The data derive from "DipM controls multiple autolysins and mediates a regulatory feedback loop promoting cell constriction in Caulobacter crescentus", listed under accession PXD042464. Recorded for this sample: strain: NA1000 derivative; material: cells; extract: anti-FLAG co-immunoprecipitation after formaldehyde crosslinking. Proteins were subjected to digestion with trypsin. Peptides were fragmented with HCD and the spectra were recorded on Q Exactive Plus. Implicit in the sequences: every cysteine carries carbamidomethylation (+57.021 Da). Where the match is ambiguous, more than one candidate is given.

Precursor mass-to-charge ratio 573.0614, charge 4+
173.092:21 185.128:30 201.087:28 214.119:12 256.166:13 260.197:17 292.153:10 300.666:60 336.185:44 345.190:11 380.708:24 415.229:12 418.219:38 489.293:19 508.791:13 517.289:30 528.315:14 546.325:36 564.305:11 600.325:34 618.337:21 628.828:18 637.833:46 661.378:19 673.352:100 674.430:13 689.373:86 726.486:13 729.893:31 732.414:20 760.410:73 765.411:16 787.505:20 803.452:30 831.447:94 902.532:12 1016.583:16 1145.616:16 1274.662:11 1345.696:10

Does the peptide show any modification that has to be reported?
The answer is no.

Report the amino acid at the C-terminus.
K = lysine.

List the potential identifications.
RFNVTAAALAEENDLKSGAAIK
Estimated probability: 99%

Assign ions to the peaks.
int. TA 173.092; int. AL 185.128; int. AE 201.087; int. NV 214.119; int. AAL 256.166; y2 260.197; b5-H2O^2 300.666; b6-H2O^2 336.185; b6^2 345.190; b7^2 380.708; b3 418.219; a4 489.293; y10^2 508.791; b4 517.289; y6-H2O 528.315; y6 546.325; b5-H2O 600.325; b5 618.337; y12^2 637.833; a6 661.378; y13^2 673.352; b6 689.373; y14^2 729.893; a7 732.414; b7 760.410; y15^2 765.411; y8 787.505; a8 803.452; b8 831.447; y9 902.532; y10 1016.583; y11 1145.616; y12 1274.662; y13 1345.696

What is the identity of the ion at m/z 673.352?
The m/z 673.352 peak is y13^2, meaning the last 13 residues (AEENDLKSGAAIK), charge 2+.